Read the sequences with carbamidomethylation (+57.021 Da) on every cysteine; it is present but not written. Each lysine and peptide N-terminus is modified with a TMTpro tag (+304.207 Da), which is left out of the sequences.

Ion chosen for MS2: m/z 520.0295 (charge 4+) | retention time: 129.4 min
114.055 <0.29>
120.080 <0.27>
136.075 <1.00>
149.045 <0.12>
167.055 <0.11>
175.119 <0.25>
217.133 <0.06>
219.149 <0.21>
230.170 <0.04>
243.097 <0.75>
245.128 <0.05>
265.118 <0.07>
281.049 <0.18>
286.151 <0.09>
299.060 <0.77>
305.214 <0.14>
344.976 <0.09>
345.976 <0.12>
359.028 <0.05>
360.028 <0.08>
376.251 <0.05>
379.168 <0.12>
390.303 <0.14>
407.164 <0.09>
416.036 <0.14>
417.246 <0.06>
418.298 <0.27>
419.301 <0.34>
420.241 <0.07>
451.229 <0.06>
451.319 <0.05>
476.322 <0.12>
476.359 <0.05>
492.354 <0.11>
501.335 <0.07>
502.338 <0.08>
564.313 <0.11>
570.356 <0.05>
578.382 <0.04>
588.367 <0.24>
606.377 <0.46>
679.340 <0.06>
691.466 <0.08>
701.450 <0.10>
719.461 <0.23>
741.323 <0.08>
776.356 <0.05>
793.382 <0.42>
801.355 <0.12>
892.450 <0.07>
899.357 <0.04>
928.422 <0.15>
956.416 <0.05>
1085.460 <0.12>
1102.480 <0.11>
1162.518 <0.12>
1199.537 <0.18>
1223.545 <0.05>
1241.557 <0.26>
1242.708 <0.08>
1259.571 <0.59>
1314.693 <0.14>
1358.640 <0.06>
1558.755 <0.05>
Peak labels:
- y1 +R, 175.119
- y3 +LE, 417.246
- y9, 1162.518
- y10 +P, 1259.571
- y11 +V, 1358.640
- y13 +SL, 1558.755
- b1 +L, 418.298
- b3 +TS, 606.377
- b4 +L, 719.461
- b9, 1314.693
- y2-H2O, 286.151
- y7-NH3, 899.357
- y10-H2O, 1241.557
- b2-H2O, 501.335
- b3-H2O, 588.367
- b4-H2O, 701.450
- a1, 390.303
- a3, 578.382
- a4, 691.466
- immonium F, 120.080
- tag ion, 305.214
Possible identities:
- LTSLVPFVDAFQLER plus a calcium ion in place of two protons (+37.947 Da), site not determined (probable, 90%)
From protein: Eukaryotic translation initiation factor 3 subunit A (Eif3a, P23116)
Protein's organism: Mus musculus

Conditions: Material from Mus musculus was analysed. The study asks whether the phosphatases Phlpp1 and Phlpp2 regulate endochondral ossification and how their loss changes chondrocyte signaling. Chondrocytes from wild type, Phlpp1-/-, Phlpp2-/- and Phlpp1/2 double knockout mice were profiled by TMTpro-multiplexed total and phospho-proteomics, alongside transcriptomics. Conditions of this sample: material: chondrocytes; extract: total protein (unenriched); fraction: 10. Digested with trypsin. Recorded on Orbitrap Fusion Lumos.